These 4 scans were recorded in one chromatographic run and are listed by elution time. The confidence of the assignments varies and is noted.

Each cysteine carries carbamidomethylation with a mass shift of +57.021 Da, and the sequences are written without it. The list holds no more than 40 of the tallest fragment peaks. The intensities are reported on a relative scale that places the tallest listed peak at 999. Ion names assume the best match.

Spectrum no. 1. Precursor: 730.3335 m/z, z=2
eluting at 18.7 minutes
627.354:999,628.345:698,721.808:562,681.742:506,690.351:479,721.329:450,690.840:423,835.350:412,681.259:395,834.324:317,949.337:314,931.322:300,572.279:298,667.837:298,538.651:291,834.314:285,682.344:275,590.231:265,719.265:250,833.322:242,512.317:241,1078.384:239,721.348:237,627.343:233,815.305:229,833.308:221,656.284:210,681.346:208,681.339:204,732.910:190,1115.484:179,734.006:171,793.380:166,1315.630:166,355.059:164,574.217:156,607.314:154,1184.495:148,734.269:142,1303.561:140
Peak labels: 590.231 (y4) | 719.265 (y5) | 833.322 (y6) | 1303.561 (y10) | 512.317 (b4) | 627.343 (b5) | 815.305 (y6-H2O) | 931.322 (y7-NH3) | 681.346 (p-H3PO4++) | 721.329 (p-H2O++) | 721.808 (p-NH3++)
Leading candidate: RLIEDNEY(ph)TAR
ID confidence: 0.98
Close rivals: none
Backbone bonds with an ion: 5 of 10

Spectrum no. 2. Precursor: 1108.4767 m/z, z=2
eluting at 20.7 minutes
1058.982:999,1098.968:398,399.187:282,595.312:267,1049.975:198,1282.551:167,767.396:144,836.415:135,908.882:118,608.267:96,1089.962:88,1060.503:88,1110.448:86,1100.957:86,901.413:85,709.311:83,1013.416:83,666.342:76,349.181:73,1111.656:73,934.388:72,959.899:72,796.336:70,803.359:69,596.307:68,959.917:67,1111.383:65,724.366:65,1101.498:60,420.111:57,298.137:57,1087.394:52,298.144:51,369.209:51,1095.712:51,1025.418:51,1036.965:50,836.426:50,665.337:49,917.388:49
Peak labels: 349.181 (y3) | 608.267 (y6) | 709.311 (y7) | 796.336 (y8) | 908.882 (y18++) | 298.137 (b3) | 399.187 (b4) | 595.312 (b6) | 666.342 (b7) | 767.396 (b8) | 934.388 (b9) | 836.415 (b9-H3PO4) | 1013.416 (b10-H2O) | 1058.982 (p-H3PO4++) | 1098.968 (p-H2O++)
Leading candidate: PAETPVATS(ph)PTATDSTSGDSSR as its M+1 isotope
ID confidence: 0.90
Close rivals: none
Backbone bonds with an ion: 10 of 21

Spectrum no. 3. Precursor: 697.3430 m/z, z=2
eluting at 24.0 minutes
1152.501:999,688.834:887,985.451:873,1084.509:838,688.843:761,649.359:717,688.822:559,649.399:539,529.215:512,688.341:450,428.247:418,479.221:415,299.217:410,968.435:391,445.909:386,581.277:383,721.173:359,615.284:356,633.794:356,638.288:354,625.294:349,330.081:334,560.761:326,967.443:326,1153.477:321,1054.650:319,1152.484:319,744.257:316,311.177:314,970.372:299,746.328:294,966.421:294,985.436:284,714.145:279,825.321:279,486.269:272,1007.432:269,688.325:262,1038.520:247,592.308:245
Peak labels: 966.421 (y8) | 1152.501 (y10) | 428.247 (b4) | 985.436 (b9) | 1084.509 (b10) | 967.443 (b9-H2O) | 615.284 (b11-H2O++) | 688.341 (p-H2O++) | 688.834 (p-NH3++)
Leading candidate: KIGEGTY(ph)GVVYK
ID confidence: 0.35
Close rivals: none

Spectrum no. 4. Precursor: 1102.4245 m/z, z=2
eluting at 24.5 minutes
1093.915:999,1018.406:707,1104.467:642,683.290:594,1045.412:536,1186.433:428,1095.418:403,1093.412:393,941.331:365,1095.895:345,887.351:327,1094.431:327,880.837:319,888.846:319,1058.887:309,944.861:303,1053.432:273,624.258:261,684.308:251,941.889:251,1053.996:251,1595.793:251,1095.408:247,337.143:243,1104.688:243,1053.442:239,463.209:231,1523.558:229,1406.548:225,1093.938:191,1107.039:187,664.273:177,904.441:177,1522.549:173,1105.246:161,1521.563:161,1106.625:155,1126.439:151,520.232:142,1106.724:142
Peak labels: 463.209 (y3) | 520.232 (y4) | 683.290 (y5) | 887.351 (y14++) | 944.861 (y15++) | 1406.548 (b12) | 1521.563 (b13) | 1053.432 (p-H3PO4++) | 1093.412 (p-H2O++) | 1093.915 (p-NH3++)
Leading candidate: DAEDAIYGRN(deam)GY(ph)DYGQCR
ID confidence: 0.65
Close rivals: none

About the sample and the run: Sample: Homo sapiens. The sample: strain: HEK293T; material: cell lysate; extract: TiO2 phosphopeptide enrichment. Proteolytic enzyme: trypsin.